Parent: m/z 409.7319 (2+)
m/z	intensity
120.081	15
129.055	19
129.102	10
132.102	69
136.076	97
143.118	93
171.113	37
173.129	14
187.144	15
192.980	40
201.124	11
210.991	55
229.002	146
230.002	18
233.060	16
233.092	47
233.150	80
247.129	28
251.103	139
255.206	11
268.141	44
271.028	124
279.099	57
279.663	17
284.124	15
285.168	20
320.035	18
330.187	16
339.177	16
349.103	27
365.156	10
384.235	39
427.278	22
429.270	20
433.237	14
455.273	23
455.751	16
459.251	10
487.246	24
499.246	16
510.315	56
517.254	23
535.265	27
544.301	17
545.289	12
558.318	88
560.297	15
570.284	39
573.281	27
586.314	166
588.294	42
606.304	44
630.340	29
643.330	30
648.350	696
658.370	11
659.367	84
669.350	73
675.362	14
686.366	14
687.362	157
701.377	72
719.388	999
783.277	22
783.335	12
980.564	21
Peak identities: 719.388 = y_7 | 648.350 = y_6 | 586.314 = b_6 | 687.362 = b_7 | 143.118 = a_2 | 558.318 = a_6 | 659.367 = a_7 | 233.150 = y_2 | 669.350 = b_7-H2O | 701.377 = y_7-H2O | 132.102 = y_1 | 384.235 = b_4 | 171.113 = b_2 | 630.340 = y_6-H2O | 455.273 = b_5 | 427.278 = a_5 | 285.168 = internal AGR
Potential peptides:
- VAGRAMTL, probability 0.99
Chemical formula: C34H63N11O10S; Mass error: +1.5 ppm; Share of listed intensity explained: 64%; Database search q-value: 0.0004; Source protein: Transforming acidic coiled-coil-containing protein 3 (TACC3, Q9Y6A5); Protein's organism: Homo sapiens

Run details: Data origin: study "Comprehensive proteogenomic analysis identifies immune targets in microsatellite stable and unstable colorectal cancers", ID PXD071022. Organism(s): Homo sapiens. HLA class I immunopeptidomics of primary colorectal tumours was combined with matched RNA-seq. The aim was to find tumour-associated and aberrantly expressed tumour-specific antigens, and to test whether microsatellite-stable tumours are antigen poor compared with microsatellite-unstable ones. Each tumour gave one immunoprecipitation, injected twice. Experimental condition: material: primary tumor tissue (colon); clinical group: colorectal adenocarcinoma; extract: HLA class I peptides (W6/32 immunoprecipitation). Protease treatment was omitted before the peptides were measured. Tandem mass spectra were obtained on Orbitrap Ascend.